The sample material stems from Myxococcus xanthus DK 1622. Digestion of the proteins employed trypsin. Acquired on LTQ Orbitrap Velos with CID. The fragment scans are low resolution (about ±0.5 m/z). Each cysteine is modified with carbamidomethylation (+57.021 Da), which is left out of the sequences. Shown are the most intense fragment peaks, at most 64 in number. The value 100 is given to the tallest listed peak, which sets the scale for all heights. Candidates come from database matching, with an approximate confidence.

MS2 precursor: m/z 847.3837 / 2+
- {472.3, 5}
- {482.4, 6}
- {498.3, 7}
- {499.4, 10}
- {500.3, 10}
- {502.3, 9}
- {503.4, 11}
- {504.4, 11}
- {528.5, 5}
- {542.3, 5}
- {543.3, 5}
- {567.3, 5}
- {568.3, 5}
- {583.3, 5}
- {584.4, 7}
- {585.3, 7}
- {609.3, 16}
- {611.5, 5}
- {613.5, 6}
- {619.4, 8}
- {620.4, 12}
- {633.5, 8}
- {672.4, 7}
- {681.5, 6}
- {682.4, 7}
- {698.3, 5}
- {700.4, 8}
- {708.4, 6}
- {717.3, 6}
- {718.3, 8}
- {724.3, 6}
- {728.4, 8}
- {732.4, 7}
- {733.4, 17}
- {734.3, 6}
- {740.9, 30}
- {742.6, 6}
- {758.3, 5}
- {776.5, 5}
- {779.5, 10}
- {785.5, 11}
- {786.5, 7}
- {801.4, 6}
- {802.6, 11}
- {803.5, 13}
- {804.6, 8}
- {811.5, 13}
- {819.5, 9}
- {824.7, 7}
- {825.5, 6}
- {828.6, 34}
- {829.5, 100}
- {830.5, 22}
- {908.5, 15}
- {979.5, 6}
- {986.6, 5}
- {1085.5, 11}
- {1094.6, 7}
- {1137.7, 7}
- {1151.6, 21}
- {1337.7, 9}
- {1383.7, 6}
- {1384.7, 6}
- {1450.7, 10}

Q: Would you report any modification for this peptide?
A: No, there is none to report.

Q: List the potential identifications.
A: VEQWGDAEAVYSDPK
Posterior probability: 99%

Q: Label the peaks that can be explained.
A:
mz,ion
609.3,y_5
708.4,y_6
779.5,y_7
908.5,y_8
979.5,y_9
1094.6,y_10
1151.6,y_11
1337.7,y_12
733.4,y_13²⁺
543.3,b_4
1085.5,b_10
1450.7,b_13
583.3,b_5-NH3
698.3,b_6-NH3